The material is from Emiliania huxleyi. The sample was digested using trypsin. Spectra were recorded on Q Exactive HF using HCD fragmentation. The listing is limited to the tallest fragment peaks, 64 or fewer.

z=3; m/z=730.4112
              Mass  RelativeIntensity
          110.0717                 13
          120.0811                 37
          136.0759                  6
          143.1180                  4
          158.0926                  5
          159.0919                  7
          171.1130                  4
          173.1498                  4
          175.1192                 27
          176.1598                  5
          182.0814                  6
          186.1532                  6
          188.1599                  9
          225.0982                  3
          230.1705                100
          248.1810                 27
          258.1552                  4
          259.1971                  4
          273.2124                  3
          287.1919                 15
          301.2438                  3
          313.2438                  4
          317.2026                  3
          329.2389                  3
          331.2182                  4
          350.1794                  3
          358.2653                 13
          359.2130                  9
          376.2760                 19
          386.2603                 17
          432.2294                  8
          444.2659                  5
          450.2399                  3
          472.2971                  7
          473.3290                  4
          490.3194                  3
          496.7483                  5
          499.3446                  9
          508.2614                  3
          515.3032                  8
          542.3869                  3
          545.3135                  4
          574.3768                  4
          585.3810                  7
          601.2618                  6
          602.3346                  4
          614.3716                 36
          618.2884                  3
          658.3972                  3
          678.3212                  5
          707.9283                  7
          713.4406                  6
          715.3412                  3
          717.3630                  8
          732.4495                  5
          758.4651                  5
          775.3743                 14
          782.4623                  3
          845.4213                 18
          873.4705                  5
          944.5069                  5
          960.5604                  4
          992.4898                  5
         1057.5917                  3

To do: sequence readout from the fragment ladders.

The precursor appears at m/z 730.4112 with charge 3+; its neutral mass is 2188.212 Da.

y series (read from the C-terminus; start 19.018, water plus a proton):
y1 175.1192: +156.1014 = R
y 678.3212: +503.2020 = a stretch of undetermined residues
y 775.3743: +97.0531 = P
Subtract the last y ion from the whole peptide (MH+): 1413.84 = a stretch of undetermined residues

b series read N-terminus first; origin at a proton (1.007):
b1 287.1919: +286.1846 = G with the terminal +229.16
b2 386.2603: +99.0684 = V
b3 499.3446: +113.0843 = L/I
b4 614.3716: +115.0270 = D
b5 713.4406: +99.0690 = V
b6 873.4705: +160.0299 = C(+57.02)
b7 944.5069: +71.0364 = A
b8 1057.5917: +113.0848 = L/I

Across the two ladders, b 1057.5917 to the complement of y 775.3743: 357.26 = K(+229.16)

From these steps alone: [TMT6plex]-GVLDVC[Carbamidomethyl]ALK[TMT6plex]P<503.2020>R. Leu and Ile weigh the same, so both are written L.

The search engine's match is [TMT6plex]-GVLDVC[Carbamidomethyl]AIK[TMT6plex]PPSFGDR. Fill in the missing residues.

PSFGD accounts for the 503.2020 gap (calc. 503.202).
Calculated mass 2188.208 Da; observed 2188.212 Da.

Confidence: 0.99
Ion assignments:
tag ion: 230.17
imm F: 120.08
b4: 614.37
y1: 175.12
b2: 386.26
b1: 287.19
y7: 775.37
a2: 358.27
b3: 499.34
b9^2: 707.93
b5: 713.44
int(PPSFGD): 601.26
b7: 944.51
y1-17: 158.09
b6: 873.47
y6: 678.32
a1: 259.20
b8: 1057.59
int(AIK[TMT6plex]): 542.39